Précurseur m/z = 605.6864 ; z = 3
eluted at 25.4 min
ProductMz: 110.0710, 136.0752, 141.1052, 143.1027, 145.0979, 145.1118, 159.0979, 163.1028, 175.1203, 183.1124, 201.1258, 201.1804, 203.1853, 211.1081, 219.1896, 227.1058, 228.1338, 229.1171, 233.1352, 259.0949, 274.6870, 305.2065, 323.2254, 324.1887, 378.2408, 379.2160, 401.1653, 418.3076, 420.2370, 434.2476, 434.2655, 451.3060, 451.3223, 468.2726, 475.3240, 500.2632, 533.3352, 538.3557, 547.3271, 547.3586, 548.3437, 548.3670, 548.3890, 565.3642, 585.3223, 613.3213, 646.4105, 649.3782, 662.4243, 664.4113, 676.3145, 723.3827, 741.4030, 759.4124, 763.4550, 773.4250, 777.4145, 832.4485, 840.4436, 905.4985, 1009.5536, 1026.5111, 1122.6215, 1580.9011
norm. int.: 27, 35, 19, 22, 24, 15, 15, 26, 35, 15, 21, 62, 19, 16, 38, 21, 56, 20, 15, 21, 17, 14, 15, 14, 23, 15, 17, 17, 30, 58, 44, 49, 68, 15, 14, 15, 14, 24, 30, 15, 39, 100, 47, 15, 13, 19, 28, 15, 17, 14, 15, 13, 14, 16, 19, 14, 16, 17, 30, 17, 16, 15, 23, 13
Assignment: VQIVGDDLLVTNPK(itraq8) (80%)
Measured neutral mass: 1814.037 Da
Ion assignments: b2-NH3 211.1081; b2 228.1338; y2²⁺ 274.6870; b3-NH3 324.1887; internal GDDL 401.1653; y1 451.3223; y2 548.3670; y3 662.4243; y4 763.4550; b8 840.4436

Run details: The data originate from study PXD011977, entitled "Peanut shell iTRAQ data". The analysed material came from Arachis hypogaea. Experimental condition: run type: fraction series; material: shell; extract: high-pH reversed-phase peptide fraction; itraq channels: mixed treatment conditions. The proteins had been digested by trypsin. MS instrument: TripleTOF 5600.